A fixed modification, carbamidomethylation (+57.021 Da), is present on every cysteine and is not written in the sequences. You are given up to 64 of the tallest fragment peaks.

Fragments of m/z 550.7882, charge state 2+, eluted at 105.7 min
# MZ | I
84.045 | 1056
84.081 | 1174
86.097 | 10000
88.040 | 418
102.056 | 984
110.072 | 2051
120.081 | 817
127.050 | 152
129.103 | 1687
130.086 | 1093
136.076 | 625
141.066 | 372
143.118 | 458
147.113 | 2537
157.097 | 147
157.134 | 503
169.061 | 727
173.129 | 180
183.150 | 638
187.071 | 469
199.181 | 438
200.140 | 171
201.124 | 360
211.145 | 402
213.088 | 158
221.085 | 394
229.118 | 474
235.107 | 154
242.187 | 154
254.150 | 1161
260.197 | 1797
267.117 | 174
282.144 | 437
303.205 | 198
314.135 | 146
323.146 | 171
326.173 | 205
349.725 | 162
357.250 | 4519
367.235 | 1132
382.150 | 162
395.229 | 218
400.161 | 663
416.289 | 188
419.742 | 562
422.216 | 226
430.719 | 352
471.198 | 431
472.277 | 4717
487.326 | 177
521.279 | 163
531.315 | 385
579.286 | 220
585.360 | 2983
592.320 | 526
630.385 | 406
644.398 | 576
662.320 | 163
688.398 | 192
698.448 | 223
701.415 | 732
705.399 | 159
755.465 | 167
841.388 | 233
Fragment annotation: imm(K-NH3) 84.081, imm(L/I) 86.097, a1 88.040, imm(H) 110.072, imm(F) 120.081, y1-H2O 129.103, y1-NH3 130.086, y1 147.113, int VG 157.097, int DL-CO 201.124, int DL 229.118, a2 235.107, y2-H2O 242.187, y2 260.197, b3-H2O 382.150, b3 400.161, y8^2 419.742, b4 471.198, y5 531.315, y6 630.385, y7 701.415, b8 841.388
Leading candidate: DFHAVGVDLK (confidence 99%)
Mass error: -4.0 ppm | Matched intensity: 49% | Cleavages seen: 6 of 9 | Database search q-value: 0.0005 | Species: Helicobacter pylori | Precursor neutral mass: 1099.562 Da

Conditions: Peptides were generated by digestion with trypsin.